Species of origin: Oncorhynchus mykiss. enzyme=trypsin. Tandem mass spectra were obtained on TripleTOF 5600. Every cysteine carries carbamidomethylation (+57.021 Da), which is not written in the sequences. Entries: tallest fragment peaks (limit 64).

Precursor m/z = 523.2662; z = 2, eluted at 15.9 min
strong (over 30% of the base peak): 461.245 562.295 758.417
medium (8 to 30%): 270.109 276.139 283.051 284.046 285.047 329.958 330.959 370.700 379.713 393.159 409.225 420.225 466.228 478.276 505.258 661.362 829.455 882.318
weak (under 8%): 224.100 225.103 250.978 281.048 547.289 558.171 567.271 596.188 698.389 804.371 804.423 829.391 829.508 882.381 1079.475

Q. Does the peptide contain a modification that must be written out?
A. No, nothing to report.

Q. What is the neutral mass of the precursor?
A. Take the m/z, subtract 1.00728, multiply what remains by 2, and you get 1044.518 Da.

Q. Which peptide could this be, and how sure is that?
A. {"ESAPVTGTQR": "99%"}

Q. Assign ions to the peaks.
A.
mz,ion
270.109,b3-H2O+
379.713,y7++
461.245,y4+
466.228,b5-H2O+
562.295,y5+
567.271,b6-H2O+
661.362,y6+
758.417,y7+
829.455,y8+

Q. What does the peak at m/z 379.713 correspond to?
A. m/z 379.713 corresponds to y7++, i.e. the last 7 residues (PVTGTQR), charge 2+.

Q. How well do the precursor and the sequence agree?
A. Compared with the calculated m/z (523.2673), the error amounts to -2.0 ppm.

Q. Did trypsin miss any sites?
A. No missed cleavages.

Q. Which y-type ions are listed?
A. y4, y5, y6, y7 and y8.